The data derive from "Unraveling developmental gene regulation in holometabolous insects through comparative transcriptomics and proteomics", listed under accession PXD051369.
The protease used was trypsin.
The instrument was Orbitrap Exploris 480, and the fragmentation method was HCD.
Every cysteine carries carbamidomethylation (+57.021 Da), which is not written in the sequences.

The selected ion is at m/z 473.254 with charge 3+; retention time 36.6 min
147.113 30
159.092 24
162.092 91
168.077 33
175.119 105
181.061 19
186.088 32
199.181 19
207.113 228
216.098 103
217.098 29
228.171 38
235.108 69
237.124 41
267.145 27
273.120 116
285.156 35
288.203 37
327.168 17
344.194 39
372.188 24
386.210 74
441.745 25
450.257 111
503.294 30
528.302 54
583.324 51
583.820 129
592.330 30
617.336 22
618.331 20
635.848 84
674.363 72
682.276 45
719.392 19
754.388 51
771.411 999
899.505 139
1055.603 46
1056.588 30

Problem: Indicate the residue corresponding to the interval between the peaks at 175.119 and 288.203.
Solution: Spacing 113.084 -> leucine or isoleucine (L/I), residue mass 113.084.

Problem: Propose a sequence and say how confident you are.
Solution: FSQGVKPGNNTIR, 90%

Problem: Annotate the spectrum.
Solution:
175.119,y1
186.088,int. QG
207.113,a2
216.098,int. SQ
217.098,b2-H2O
228.171,int. VK
235.108,b2
273.120,int. SQG
285.156,int. QGV
288.203,y2
372.188,int. SQGV
386.210,y7++
441.745,y8-NH3++
450.257,y8++
503.294,y4
528.302,y10++
583.324,y11-H2O++
583.820,y11-NH3++
592.330,y11++
617.336,y5
635.848,y12++
674.363,y6
754.388,y7-NH3
771.411,y7
899.505,y8
1055.603,y10

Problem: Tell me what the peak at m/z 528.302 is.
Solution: m/z: 528.302 | Ion: y10++ | Description: the last 10 residues (GVKPGNNTIR), charge 2+

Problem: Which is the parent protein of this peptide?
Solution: Phenoloxidase subunit 1 (Q27451), residues 532 to 544; the same sequence is also encoded elsewhere (other genes: 2).